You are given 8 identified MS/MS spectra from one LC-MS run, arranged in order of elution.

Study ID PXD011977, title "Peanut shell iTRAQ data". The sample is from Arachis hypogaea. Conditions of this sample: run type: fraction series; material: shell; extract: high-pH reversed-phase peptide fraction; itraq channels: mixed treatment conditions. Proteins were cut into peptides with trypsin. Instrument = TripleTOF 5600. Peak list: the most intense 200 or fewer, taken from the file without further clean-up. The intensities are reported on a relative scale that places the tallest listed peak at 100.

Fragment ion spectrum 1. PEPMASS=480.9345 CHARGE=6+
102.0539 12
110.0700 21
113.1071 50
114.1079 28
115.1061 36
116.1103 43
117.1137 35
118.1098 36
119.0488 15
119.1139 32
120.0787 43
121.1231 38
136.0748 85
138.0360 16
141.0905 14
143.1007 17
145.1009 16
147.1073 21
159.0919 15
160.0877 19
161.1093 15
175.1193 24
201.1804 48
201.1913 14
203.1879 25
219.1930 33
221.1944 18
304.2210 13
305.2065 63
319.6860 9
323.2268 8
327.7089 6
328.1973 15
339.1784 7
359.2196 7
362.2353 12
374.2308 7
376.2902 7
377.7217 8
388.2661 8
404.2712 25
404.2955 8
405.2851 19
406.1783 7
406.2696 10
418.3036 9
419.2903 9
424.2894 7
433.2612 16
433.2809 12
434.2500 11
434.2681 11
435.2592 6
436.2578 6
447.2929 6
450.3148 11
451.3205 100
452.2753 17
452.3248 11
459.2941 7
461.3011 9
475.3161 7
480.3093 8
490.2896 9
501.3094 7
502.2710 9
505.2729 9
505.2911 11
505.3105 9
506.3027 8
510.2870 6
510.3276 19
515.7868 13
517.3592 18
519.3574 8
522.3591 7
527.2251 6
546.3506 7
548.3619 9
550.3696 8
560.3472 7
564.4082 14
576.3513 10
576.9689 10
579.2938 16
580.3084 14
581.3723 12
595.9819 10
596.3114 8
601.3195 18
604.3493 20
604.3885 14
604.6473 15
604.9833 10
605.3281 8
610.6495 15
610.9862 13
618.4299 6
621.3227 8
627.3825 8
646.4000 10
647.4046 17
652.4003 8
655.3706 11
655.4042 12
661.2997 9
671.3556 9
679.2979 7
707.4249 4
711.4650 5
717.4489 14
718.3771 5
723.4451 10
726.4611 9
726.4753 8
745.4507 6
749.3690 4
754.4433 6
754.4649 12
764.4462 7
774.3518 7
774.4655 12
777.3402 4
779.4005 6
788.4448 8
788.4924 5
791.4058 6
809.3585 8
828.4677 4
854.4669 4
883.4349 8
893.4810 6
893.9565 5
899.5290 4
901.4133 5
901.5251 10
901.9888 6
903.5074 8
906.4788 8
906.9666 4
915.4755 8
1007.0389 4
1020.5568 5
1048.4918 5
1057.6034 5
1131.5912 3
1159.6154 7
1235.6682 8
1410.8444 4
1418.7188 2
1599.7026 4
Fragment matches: {"451.32": "y1", "564.41": "y2", "655.40": "b3", "328.20": "b3++", "754.46": "b4", "901.53": "b5", "515.79": "b6++", "1159.62": "b7", "580.31": "b7++", "1418.72": "b9", "576.97": "b12+++", "915.48": "b13++", "610.65": "b13+++", "1020.56": "b15++", "501.31": "b2-NH3", "319.69": "b3-NH3++", "779.40": "b10-NH3++", "906.48": "b13-H2O++", "906.97": "b13-NH3++", "102.05": "immonium E", "110.07": "immonium H", "136.07": "immonium Y", "113.11": "reporter ion", "114.11": "reporter ion", "115.11": "reporter ion", "116.11": "reporter ion", "117.11": "reporter ion", "118.11": "reporter ion", "119.11": "reporter ion", "452.32": "y1 M+1", "610.99": "b13+++ M+1"}
Likeliest peptide: [iTRAQ8plex]-RGHVFEEMQRPGTPLYNIK[iTRAQ8plex]
Posterior probability: 99%
Mods: an iTRAQ 8-plex tag on the N-terminus and an iTRAQ 8-plex tag on K19
Bonds covered: 11 of 18

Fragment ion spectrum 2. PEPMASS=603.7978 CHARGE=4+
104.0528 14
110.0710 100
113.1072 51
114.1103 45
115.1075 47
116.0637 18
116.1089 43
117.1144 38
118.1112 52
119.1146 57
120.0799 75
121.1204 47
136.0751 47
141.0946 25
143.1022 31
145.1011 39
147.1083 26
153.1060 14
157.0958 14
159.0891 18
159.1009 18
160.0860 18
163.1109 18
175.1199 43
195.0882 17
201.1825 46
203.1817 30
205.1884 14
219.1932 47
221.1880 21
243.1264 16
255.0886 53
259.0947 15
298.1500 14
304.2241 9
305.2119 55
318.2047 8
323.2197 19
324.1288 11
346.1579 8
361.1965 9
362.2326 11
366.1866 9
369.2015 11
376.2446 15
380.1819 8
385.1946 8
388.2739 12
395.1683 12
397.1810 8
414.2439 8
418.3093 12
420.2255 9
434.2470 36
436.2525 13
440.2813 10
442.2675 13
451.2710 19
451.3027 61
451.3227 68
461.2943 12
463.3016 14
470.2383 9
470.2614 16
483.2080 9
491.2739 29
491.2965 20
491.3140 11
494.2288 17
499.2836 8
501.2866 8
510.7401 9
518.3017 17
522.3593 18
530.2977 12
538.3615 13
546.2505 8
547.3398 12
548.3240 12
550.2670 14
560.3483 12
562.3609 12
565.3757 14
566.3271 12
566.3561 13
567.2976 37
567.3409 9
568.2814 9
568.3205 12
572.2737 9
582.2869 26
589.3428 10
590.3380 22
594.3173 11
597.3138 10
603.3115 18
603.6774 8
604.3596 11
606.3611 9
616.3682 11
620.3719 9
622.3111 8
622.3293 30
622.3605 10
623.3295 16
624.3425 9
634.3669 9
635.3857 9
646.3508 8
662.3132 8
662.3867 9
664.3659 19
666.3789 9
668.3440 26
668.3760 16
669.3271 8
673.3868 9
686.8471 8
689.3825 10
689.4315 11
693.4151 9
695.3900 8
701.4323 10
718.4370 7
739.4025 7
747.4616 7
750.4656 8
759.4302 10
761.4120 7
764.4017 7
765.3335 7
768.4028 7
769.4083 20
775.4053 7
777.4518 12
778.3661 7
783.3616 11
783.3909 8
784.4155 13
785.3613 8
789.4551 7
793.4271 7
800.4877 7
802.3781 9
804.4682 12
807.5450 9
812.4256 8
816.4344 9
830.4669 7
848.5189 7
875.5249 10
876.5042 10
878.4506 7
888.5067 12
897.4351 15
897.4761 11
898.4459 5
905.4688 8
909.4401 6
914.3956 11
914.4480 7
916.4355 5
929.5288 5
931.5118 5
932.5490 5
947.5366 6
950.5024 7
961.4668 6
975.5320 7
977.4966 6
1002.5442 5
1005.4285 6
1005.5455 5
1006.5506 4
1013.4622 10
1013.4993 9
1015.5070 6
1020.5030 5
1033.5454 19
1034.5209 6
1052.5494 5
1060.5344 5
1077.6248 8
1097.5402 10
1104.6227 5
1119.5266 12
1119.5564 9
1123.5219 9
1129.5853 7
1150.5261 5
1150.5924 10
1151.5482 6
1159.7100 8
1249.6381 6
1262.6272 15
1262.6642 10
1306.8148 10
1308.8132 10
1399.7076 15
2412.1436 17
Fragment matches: {"175.12": "y1", "567.30": "y5", "668.34": "y6", "783.36": "y7", "1013.50": "y9", "1150.53": "y10", "1249.64": "y11", "961.47": "y17++", "491.30": "b1", "622.33": "b2", "769.41": "b3", "897.48": "b5", "1034.52": "b6", "582.29": "b7++", "1262.63": "b8", "1399.71": "b9", "1119.53": "b17++", "550.27": "y5-NH3", "778.37": "y14-NH3++", "914.45": "b13-H2O++", "463.30": "a1", "395.17": "internal-AGHE", "483.21": "internal-HVMD", "104.05": "immonium M", "110.07": "immonium H", "159.09": "immonium W", "305.21": "cleaved tag", "113.11": "reporter ion", "114.11": "reporter ion", "115.11": "reporter ion", "116.11": "reporter ion", "117.11": "reporter ion", "118.11": "reporter ion", "119.11": "reporter ion", "121.12": "reporter ion", "623.33": "b2 M+1"}
Likeliest peptide: [iTRAQ8plex]-WMFAGHEVHVMDTPGHTR
Posterior probability: 99%
Mods: an iTRAQ 8-plex tag on the N-terminus
Bonds covered: 12 of 17

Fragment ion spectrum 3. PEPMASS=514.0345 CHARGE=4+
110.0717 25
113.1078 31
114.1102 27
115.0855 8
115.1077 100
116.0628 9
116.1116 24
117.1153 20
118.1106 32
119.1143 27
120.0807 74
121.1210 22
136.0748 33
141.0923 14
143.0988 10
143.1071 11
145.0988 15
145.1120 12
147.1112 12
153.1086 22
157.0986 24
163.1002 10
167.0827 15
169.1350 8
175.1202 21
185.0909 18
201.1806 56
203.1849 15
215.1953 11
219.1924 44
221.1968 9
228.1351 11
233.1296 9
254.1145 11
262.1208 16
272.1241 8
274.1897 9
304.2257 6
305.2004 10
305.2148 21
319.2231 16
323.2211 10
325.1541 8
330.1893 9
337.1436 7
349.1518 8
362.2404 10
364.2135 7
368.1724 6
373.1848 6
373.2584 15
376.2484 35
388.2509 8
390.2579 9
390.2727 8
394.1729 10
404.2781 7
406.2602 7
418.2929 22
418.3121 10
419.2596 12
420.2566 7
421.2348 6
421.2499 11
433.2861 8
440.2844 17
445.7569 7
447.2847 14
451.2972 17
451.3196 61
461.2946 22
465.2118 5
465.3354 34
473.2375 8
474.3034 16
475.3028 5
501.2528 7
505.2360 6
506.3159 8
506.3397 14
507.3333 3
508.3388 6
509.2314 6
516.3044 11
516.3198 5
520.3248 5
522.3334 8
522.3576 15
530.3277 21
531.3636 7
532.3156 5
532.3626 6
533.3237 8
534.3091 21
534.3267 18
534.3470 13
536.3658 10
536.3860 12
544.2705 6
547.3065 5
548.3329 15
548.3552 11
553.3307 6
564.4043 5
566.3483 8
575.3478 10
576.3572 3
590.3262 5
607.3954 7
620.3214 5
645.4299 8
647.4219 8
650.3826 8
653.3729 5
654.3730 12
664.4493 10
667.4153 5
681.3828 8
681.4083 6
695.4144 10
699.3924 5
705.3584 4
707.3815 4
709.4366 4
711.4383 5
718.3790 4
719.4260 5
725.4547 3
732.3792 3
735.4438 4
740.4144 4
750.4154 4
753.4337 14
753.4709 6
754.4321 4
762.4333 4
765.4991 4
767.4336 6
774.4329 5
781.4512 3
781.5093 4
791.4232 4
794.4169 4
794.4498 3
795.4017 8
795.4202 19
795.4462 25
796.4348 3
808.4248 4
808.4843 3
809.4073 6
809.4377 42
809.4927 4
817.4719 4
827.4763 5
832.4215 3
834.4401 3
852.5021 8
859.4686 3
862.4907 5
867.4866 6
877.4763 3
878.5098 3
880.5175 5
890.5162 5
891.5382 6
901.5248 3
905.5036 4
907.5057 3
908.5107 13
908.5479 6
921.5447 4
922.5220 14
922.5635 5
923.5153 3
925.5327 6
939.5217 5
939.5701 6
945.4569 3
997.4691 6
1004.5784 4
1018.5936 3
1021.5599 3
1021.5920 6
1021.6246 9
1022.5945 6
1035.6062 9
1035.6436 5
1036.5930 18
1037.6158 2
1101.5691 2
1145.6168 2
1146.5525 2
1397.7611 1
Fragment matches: {"175.12": "y1", "274.19": "y2", "373.26": "y3", "474.30": "y4", "575.35": "y5", "406.26": "b1", "553.33": "b2", "654.37": "b3", "753.43": "b4", "890.52": "b5", "445.76": "b5++", "1145.62": "y11-H2O", "735.44": "b4-H2O", "725.45": "a4", "110.07": "immonium H", "305.21": "cleaved tag", "113.11": "reporter ion", "114.11": "reporter ion", "115.11": "reporter ion", "116.11": "reporter ion", "117.12": "reporter ion", "118.11": "reporter ion", "119.11": "reporter ion", "121.12": "reporter ion", "475.30": "y4 M+1", "754.43": "b4 M+1"}
Likeliest peptide: [iTRAQ8plex]-TFTVHFPASGETTVVR
Posterior probability: 90%
Mods: an iTRAQ 8-plex tag on the N-terminus
Bonds covered: 10 of 15

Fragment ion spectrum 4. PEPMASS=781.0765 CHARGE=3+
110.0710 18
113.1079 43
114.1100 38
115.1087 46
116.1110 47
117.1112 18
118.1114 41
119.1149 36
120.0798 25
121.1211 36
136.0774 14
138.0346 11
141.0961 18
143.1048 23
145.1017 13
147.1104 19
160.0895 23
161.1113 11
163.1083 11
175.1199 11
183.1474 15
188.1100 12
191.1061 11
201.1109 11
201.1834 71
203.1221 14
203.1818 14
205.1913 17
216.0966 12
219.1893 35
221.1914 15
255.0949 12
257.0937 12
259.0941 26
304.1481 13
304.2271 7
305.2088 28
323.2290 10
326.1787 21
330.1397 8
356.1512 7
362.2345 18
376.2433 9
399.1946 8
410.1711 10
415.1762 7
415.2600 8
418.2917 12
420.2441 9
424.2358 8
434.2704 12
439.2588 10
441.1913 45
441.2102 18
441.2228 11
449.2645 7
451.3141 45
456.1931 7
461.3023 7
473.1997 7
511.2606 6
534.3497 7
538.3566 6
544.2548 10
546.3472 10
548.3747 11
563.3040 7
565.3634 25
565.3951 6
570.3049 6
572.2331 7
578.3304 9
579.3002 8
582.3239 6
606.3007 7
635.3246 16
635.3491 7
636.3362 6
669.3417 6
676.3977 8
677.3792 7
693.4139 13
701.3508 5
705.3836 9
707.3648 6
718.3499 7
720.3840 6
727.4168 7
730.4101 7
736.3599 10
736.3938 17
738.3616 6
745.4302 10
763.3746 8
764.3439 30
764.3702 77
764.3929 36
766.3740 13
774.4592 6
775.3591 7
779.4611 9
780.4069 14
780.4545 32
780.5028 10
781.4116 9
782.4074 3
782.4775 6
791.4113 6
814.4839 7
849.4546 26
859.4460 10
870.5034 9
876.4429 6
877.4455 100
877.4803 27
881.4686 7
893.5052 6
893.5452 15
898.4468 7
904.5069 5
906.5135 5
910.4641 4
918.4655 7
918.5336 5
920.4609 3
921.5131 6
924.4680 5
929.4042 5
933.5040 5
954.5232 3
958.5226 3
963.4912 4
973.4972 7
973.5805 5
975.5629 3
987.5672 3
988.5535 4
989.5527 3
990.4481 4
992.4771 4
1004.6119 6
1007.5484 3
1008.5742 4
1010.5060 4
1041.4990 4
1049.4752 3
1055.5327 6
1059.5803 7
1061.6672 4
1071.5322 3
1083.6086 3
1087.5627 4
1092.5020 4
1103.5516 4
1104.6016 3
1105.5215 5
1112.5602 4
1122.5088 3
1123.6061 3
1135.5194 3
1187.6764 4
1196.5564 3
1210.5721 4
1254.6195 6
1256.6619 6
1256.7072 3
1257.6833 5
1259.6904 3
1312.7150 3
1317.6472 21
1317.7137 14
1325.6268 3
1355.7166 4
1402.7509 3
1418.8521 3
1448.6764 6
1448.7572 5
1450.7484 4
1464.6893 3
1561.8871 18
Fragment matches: {"451.31": "y1", "565.36": "y2", "693.41": "y3", "893.55": "y5", "570.30": "y7++", "1254.62": "y8", "362.23": "b1", "449.26": "b2", "635.32": "b4", "764.37": "b5", "877.45": "b6", "1317.65": "b10", "1448.68": "b11", "676.40": "y3-NH3", "1007.55": "y6-NH3", "859.45": "b6-H2O", "849.45": "a6", "330.14": "internal-SQN", "572.23": "internal-PLDDM", "305.21": "cleaved tag", "113.11": "reporter ion", "114.11": "reporter ion", "115.11": "reporter ion", "116.11": "reporter ion", "117.11": "reporter ion", "118.11": "reporter ion", "119.11": "reporter ion", "121.12": "reporter ion"}
Likeliest peptide: [iTRAQ8plex]-GSEGEIPLDDMISQNK[iTRAQ8plex]
Posterior probability: 99%
Mods: an iTRAQ 8-plex tag on the N-terminus and an iTRAQ 8-plex tag on K16
Bonds covered: 12 of 15

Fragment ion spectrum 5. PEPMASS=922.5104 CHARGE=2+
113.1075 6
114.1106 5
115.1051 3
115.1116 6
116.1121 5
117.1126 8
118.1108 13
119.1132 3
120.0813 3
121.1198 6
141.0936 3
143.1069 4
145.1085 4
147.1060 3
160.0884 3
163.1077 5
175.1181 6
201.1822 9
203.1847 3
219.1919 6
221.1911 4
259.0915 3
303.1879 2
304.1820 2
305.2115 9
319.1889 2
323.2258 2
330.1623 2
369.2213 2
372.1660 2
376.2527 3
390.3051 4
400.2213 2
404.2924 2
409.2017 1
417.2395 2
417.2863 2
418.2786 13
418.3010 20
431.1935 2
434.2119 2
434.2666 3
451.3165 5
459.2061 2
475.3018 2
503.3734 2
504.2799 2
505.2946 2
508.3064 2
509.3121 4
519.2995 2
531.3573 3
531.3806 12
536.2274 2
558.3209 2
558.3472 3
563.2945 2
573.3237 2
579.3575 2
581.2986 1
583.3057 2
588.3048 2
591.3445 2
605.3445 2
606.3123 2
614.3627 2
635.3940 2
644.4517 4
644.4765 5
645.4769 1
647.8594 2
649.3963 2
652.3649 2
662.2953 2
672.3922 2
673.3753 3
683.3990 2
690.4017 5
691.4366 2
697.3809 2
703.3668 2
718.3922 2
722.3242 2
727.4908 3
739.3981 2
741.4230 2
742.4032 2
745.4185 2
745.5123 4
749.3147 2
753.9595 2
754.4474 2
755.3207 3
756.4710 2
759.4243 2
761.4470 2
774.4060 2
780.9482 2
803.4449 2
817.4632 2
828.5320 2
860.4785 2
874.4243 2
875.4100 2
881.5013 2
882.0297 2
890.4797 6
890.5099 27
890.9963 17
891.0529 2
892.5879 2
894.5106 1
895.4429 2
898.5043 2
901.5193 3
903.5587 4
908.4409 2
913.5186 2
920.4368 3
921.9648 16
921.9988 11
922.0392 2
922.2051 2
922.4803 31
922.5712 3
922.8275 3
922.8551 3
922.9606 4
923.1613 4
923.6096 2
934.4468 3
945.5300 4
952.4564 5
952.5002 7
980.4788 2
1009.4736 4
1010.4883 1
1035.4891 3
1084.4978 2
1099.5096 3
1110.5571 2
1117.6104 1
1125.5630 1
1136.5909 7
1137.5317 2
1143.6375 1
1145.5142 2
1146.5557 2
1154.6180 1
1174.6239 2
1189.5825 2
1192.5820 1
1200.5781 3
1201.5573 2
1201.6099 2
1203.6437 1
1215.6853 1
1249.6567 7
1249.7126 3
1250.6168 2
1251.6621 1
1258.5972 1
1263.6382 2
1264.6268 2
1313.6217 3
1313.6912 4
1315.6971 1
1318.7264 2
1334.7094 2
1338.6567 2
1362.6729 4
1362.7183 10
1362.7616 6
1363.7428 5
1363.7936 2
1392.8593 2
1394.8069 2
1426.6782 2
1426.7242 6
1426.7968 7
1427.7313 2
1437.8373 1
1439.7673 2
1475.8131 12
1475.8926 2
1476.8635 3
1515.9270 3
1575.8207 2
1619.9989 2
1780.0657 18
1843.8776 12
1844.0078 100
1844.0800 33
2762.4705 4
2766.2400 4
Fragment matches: {"175.12": "y1", "417.24": "y3", "504.28": "y4", "952.46": "y8", "1099.51": "y9", "1200.58": "y10", "1313.62": "y11", "1426.72": "y12", "418.30": "b1", "531.38": "b2", "644.48": "b3", "745.51": "b4", "400.22": "y3-NH3", "588.30": "y5-NH3", "934.45": "y8-H2O", "1362.72": "y12-CH4SO", "727.49": "b4-H2O", "1476.86": "b11-CH4SO", "390.31": "a1", "890.51": "p-CH4SO++", "913.52": "p-H2O++", "1844.01": "p", "305.21": "cleaved tag", "113.11": "reporter ion", "114.11": "reporter ion", "115.11": "reporter ion", "115.11": "reporter ion", "116.11": "reporter ion", "117.11": "reporter ion", "118.11": "reporter ion", "119.11": "reporter ion", "121.12": "reporter ion", "645.48": "b3 M+1", "1427.73": "y12 M+1"}
Likeliest peptide: [iTRAQ8plex]-IILTM[Oxidation]PSYTSLER
Posterior probability: 90%
Mods: an iTRAQ 8-plex tag on the N-terminus and oxidation on M5
Bonds covered: 8 of 12

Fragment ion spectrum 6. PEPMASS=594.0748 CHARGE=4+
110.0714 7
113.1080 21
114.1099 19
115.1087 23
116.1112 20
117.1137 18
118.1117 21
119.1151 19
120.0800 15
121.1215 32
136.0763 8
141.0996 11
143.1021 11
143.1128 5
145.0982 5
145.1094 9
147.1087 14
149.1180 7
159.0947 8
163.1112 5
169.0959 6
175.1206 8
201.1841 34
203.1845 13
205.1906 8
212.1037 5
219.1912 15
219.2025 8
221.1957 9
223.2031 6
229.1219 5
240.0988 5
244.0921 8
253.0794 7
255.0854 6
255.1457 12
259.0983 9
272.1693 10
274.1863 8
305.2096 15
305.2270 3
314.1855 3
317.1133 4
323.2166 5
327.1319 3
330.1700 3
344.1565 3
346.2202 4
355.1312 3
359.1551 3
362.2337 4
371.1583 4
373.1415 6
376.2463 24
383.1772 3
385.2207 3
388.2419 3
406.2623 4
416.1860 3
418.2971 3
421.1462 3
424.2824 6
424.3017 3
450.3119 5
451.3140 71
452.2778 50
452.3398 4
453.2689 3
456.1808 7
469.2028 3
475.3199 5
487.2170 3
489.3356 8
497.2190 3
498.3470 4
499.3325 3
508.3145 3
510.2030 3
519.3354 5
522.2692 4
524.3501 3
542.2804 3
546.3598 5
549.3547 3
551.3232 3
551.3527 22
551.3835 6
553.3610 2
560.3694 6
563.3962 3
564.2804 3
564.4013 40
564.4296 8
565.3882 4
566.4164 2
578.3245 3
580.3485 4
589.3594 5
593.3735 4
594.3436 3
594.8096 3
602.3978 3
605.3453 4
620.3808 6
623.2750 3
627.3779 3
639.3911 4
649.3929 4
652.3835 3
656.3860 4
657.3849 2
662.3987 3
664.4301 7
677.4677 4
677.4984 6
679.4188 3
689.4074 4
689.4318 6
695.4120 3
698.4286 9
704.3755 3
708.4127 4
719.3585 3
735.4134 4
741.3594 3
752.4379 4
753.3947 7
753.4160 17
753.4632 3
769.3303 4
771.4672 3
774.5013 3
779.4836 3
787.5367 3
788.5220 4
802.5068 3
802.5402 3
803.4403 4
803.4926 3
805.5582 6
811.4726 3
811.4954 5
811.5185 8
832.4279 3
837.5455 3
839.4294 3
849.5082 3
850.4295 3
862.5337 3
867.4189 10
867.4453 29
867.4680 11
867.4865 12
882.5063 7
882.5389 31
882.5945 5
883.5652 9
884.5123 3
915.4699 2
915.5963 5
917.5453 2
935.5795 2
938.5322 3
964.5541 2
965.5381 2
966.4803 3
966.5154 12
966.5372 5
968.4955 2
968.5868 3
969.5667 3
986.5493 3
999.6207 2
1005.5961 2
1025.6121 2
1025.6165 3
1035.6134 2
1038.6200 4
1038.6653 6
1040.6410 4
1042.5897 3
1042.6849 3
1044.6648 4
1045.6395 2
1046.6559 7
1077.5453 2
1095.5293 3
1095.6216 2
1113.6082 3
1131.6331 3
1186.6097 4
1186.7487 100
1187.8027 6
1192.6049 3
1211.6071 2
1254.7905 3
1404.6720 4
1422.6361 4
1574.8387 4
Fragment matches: {"451.31": "y1", "564.40": "y2", "677.50": "y3", "805.56": "y4", "1035.61": "y6", "704.38": "y9++", "452.28": "b1", "551.35": "b2", "753.42": "b4", "867.45": "b5", "966.52": "b6", "274.19": "y2-NH3++", "787.54": "y4-H2O", "788.52": "y4-NH3", "917.55": "y5-NH3", "620.38": "b3-H2O", "850.43": "b5-NH3", "1077.55": "b7-H2O", "424.28": "a1", "359.16": "internal-QTE", "487.22": "internal-QTEQ", "305.21": "cleaved tag", "113.11": "reporter ion", "114.11": "reporter ion", "115.11": "reporter ion", "116.11": "reporter ion", "117.11": "reporter ion", "118.11": "reporter ion", "119.12": "reporter ion", "121.12": "reporter ion"}
Likeliest peptide: [iTRAQ8plex]-FVSDNVEDQTEQILK[iTRAQ8plex]
Posterior probability: 99%
Mods: an iTRAQ 8-plex tag on the N-terminus and an iTRAQ 8-plex tag on K15
Bonds covered: 10 of 14

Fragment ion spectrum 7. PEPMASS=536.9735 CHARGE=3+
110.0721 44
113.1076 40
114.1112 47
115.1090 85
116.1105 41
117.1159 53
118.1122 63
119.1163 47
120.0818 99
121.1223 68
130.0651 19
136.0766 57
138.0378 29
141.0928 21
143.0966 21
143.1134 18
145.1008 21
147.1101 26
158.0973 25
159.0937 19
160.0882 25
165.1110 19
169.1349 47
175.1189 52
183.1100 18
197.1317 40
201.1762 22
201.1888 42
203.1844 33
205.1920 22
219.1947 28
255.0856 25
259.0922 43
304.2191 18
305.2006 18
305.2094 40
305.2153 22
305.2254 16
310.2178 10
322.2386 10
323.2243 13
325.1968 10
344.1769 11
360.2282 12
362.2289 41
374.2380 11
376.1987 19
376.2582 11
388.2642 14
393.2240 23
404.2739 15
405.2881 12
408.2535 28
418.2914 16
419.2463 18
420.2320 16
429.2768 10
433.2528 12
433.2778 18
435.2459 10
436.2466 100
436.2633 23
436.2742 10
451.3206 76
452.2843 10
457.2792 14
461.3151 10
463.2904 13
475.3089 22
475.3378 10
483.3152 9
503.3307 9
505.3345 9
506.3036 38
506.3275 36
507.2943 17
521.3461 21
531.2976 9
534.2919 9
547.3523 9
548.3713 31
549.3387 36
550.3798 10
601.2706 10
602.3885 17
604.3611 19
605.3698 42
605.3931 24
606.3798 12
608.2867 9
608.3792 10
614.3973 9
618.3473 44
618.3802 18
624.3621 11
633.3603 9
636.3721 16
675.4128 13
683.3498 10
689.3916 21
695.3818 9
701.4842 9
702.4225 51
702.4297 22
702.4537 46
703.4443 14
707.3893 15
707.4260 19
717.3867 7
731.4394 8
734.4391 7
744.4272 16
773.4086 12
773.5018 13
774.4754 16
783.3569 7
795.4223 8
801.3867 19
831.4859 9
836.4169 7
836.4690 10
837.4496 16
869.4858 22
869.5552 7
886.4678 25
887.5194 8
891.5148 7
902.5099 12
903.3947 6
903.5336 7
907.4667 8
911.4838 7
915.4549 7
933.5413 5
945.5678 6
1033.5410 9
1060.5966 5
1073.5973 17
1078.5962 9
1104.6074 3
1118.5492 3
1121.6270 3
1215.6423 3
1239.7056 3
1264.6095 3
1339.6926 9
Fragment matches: {"175.12": "y1", "393.22": "y3", "506.30": "y4", "605.37": "y5", "702.43": "y6", "902.51": "y8", "1060.60": "y10", "436.25": "b1", "549.34": "b2", "636.37": "b3", "376.20": "y3-NH3", "618.35": "b3-H2O", "689.39": "b4-H2O", "408.25": "a1", "521.35": "a2", "608.38": "a3", "531.30": "p-NH3+++", "360.23": "internal-VIF", "457.28": "internal-PVIF", "305.22": "cleaved tag", "113.11": "reporter ion", "114.11": "reporter ion", "115.11": "reporter ion", "116.11": "reporter ion", "117.12": "reporter ion", "118.11": "reporter ion", "119.12": "reporter ion", "121.12": "reporter ion"}
Likeliest peptide: [iTRAQ8plex]-MISAEAPVIFAR
Posterior probability: 99%
Mods: an iTRAQ 8-plex tag on the N-terminus
Bonds covered: 9 of 11

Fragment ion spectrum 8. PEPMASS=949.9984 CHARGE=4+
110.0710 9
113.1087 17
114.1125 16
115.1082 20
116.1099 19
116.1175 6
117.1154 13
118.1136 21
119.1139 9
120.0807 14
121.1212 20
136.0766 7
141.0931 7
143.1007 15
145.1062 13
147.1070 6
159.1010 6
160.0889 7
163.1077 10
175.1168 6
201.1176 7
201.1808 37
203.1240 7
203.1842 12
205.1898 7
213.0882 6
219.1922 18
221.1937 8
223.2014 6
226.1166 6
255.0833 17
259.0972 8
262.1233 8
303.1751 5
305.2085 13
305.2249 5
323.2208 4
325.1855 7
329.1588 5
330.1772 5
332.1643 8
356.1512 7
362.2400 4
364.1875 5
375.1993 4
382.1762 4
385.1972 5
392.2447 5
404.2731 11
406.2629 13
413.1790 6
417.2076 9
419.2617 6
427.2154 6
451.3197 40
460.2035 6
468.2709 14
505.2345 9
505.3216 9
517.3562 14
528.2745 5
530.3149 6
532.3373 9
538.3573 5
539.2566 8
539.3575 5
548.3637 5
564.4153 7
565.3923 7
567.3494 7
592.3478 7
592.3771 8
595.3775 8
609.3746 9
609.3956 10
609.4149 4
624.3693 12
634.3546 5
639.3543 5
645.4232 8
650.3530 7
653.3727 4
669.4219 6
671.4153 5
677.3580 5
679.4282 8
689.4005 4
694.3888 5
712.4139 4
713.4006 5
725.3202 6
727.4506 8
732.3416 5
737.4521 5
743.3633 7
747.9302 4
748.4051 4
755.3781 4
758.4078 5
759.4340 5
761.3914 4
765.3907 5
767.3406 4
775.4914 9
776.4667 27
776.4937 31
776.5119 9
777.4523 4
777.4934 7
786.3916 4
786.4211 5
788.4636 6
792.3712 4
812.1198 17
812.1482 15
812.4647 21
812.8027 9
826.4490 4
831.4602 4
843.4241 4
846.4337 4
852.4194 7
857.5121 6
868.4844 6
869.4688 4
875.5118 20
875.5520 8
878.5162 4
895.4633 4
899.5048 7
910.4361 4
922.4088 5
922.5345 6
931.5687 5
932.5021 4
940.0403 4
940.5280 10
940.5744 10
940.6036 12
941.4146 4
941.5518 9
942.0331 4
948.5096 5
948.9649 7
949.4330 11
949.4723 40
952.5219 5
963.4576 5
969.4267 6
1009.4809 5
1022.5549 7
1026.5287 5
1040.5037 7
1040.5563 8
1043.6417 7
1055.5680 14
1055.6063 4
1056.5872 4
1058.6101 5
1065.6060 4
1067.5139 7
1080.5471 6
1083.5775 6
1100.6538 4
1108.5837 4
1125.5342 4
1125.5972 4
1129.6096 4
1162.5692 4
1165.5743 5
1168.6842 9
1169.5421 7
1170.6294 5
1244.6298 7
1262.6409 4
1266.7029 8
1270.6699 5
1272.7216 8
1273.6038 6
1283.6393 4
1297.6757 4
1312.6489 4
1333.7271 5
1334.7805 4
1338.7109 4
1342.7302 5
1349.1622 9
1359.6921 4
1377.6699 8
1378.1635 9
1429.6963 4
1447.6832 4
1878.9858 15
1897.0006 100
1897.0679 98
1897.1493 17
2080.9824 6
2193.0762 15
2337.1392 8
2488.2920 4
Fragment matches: {"451.32": "y1", "679.43": "y3", "776.49": "y4", "875.55": "y5", "1043.64": "y7", "1100.65": "y8", "406.26": "b1", "505.32": "b2", "875.51": "b6", "1040.50": "b16++", "2193.08": "b17", "2337.14": "b19", "1283.64": "b21++", "1349.16": "b22++", "1377.67": "b23++", "1342.73": "y10-NH3", "671.42": "b4-H2O", "857.51": "b6-H2O", "110.07": "immonium H", "113.11": "reporter ion", "114.11": "reporter ion", "115.11": "reporter ion", "116.11": "reporter ion", "116.12": "reporter ion", "117.12": "reporter ion", "118.11": "reporter ion", "119.11": "reporter ion", "121.12": "reporter ion", "777.49": "y4 M+1", "1378.16": "b23++ M+1"}
Likeliest peptide: [iTRAQ8plex]-TVSPVSPFGTC[Carbamidomethyl]FTQHEIGSTQMGPAVPDIK[iTRAQ8plex]
Posterior probability: 90%
Mods: an iTRAQ 8-plex tag on the N-terminus, carbamidomethylation on C11 and an iTRAQ 8-plex tag on K30
Bonds covered: 13 of 29
Species: Arachis hypogaea